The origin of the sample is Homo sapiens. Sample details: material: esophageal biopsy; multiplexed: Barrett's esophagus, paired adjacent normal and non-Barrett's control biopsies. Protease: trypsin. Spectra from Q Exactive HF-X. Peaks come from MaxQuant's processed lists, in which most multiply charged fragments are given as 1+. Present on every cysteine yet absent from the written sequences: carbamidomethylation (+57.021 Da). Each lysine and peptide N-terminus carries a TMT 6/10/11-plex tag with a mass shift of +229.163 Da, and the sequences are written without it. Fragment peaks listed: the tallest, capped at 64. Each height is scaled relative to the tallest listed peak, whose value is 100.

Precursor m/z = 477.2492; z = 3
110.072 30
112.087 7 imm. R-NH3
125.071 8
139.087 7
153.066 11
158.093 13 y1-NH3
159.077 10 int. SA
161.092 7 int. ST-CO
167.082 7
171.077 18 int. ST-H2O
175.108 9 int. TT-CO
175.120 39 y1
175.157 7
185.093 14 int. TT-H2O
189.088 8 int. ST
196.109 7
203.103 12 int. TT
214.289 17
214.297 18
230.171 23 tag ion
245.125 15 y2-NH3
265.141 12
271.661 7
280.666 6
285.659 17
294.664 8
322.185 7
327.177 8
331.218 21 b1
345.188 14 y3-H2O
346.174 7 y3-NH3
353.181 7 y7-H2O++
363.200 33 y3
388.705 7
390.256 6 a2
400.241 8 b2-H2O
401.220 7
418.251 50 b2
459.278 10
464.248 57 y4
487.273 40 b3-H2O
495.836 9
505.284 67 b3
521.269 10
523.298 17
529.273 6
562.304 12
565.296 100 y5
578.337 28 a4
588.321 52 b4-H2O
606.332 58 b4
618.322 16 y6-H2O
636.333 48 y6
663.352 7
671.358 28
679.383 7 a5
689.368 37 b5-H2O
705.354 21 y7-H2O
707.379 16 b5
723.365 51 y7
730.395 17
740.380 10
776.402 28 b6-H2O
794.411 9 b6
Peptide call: TSSTTSATTTSR, probability 0.99
Modified residues: only the fixed ones
Chemical formula: C53[13C]4H101N16[15N]O25
Theoretical neutral mass: 1428.7259 Da
Error: -0.1 ppm
Bond coverage: 10 of 11
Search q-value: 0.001
Organism: Homo sapiens
Measured neutral mass: 1428.726 Da
Order taken from the database: T10-S11